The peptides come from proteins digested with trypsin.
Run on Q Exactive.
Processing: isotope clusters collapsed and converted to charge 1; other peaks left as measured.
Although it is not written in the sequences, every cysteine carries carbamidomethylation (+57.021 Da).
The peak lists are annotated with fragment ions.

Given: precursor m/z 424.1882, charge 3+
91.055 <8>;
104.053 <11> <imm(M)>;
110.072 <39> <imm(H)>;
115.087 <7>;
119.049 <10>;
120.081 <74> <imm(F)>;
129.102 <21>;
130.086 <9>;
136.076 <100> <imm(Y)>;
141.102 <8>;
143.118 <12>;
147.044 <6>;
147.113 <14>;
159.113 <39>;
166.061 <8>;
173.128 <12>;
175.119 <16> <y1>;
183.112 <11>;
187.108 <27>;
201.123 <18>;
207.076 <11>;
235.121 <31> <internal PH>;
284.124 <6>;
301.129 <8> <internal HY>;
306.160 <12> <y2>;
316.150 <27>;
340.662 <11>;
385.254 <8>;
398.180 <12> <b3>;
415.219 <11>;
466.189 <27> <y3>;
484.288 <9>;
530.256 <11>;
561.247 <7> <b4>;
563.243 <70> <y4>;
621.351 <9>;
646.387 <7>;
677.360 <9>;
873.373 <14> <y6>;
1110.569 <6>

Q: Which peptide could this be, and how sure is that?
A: YPHYFPCMR
Confidence: 99%

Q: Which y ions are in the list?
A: y1, y2, y3, y4 and y6.